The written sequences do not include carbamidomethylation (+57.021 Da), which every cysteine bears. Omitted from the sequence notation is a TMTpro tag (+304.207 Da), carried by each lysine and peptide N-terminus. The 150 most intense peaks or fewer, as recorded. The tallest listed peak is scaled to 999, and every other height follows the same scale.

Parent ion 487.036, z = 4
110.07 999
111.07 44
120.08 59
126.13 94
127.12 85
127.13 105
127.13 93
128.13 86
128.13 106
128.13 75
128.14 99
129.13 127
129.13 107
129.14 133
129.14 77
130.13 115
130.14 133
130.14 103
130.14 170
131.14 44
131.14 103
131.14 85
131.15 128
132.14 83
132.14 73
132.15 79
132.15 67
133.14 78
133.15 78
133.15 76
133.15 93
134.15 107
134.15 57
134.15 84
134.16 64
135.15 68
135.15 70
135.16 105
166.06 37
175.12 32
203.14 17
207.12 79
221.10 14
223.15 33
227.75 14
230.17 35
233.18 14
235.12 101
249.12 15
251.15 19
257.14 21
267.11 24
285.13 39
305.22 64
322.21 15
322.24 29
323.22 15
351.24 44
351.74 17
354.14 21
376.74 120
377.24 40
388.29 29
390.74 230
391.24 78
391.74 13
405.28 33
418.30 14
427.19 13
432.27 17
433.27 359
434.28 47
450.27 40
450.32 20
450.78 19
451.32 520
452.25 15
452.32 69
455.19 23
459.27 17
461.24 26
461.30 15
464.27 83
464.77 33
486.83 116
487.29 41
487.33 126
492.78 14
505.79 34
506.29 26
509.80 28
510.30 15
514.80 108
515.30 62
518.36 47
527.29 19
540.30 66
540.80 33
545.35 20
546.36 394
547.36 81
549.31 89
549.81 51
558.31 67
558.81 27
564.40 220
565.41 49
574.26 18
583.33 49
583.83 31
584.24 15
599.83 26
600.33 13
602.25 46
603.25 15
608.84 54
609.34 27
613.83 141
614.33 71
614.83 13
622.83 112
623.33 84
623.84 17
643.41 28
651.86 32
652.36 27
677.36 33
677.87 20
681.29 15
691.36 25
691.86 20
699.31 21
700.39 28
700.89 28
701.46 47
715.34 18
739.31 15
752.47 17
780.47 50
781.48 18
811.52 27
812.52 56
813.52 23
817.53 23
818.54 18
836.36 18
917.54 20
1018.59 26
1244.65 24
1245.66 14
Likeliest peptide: QLPHFTSEHIK
Match probability: 0.99
Elemental formula: C77[13C]14H143N19[15N]4O23; Theoretical neutral mass: 1944.1078 Da; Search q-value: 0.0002; Protein's organism: Homo sapiens; Measured neutral mass: 1944.115 Da; Order taken from the database: none
What each peak is: 110.07 = imm H, 451.32 = y1, 546.36 = b2, 433.27 = b1, 390.74 = b4 2+, 564.40 = y2, 130.14 = reporter ion, 613.83 = b8-H2O 2+, 129.14 = reporter ion, 130.14 = reporter ion, 131.15 = reporter ion, 129.13 = reporter ion, 130.13 = reporter ion, 622.83 = b8 2+, 514.80 = b6 2+, 134.15 = reporter ion, 129.13 = reporter ion, 128.13 = reporter ion, 127.13 = reporter ion, 135.16 = reporter ion, 131.14 = reporter ion, 130.14 = reporter ion, 235.12 = int PH, 128.14 = reporter ion, 126.13 = reporter ion, 133.15 = reporter ion, 127.13 = reporter ion, 549.31 = b7-H2O 2+, 128.13 = reporter ion, 127.12 = reporter ion, 131.14 = reporter ion, 134.15 = reporter ion, 623.33 = b8 2+ M+1, 132.14 = reporter ion, 464.27 = b5 2+, 547.36 = b2 M+1, 132.15 = reporter ion, 207.12 = int PH-CO, 133.14 = reporter ion, 391.24 = b4 2+ M+1, 133.15 = reporter ion, 129.14 = reporter ion, 133.15 = reporter ion, 128.13 = reporter ion, 132.14 = reporter ion, 614.33 = b8-H2O 2+ M+1, 135.15 = reporter ion, 452.32 = y1 M+1, 135.15 = reporter ion, 558.31 = b7 2+, 132.15 = reporter ion, 305.22 = tag ion, 134.16 = reporter ion, 515.30 = b6 2+ M+1, 120.08 = imm F, 134.15 = reporter ion, 549.81 = b7-H2O 2+ M+1, 780.47 = b4, 583.33 = y7 2+, 565.41 = y2 M+1, 434.28 = b1 M+1, 518.36 = a2, 701.46 = y3, 111.07 = imm H M+1, 131.14 = reporter ion, 351.24 = y3 2+, 285.13 = int HF, 505.79 = b6-H2O 2+, 223.15 = int HI-CO, 405.28 = a1, 464.77 = b5 2+ M+1, 651.86 = y8 2+, 583.83 = y7 2+ M+1, 700.39 = y9 2+, 700.89 = y9 2+ M+1, 509.80 = y6 2+, 643.41 = b3, 652.36 = y8 2+ M+1, 558.81 = b7 2+ M+1, 1018.59 = y6, 506.29 = b6-H2O 2+ M+1, 461.24 = b9 3+, 691.36 = b9 2+, 267.11 = int EH, 455.19 = int TSEH, 699.31 = int PHFTSE, 354.14 = int SEH, 257.14 = int HF-CO, 691.86 = b9 2+ M+1, 917.54 = y5, 251.15 = int HI, 781.48 = b4 M+1, 351.74 = y3 2+ M+1, 623.84 = b8 2+ M+2, 752.47 = a4, 459.27 = y5 2+, 249.12 = int FT, 510.30 = y6 2+ M+1, 614.83 = b8-H2O 2+ M+2, 391.74 = b4 2+ M+2

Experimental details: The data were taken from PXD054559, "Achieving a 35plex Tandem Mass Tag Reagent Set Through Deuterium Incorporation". Sample organism: Homo sapiens. The sample: material: cells. Proteolysis was carried out with trypsin. Fragmentation: HCD.